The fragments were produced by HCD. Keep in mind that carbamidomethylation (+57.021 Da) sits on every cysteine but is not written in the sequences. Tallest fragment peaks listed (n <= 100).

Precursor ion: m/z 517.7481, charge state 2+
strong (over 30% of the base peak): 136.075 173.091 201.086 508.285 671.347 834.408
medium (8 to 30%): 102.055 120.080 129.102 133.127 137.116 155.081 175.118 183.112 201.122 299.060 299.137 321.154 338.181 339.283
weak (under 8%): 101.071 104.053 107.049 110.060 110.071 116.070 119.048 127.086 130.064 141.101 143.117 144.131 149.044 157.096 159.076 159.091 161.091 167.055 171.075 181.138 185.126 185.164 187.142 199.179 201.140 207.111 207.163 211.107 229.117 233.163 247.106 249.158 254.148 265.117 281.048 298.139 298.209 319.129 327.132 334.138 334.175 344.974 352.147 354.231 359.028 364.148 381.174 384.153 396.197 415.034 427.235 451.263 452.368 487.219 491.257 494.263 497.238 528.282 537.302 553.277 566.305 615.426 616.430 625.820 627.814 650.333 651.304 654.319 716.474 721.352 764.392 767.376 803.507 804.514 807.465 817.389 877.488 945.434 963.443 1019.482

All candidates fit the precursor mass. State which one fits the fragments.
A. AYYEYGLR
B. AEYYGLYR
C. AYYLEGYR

B: AEYYGLYR. For the b and y ions, the match counts are 3 for A, 9 for B and 3 for C.

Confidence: almost certain
Peak annotations: 136.075 = Imm-Y; 834.408 = y6; 508.285 = y4; 671.347 = y5; 173.091 = a2; 201.086 = b2; 102.055 = Imm-E; 299.137 = internal YY-CO; 175.118 = y1; 321.154 = y2-NH3; 338.181 = y2; 364.148 = b3; 451.263 = y3; 384.153 = internal YYG; 963.443 = y7; 327.132 = internal YY; 491.257 = y4-NH3; 945.434 = y7-H2O; 334.175 = internal YGL; 817.389 = y6-NH3; 654.319 = y5-NH3; 497.238 = internal YYGL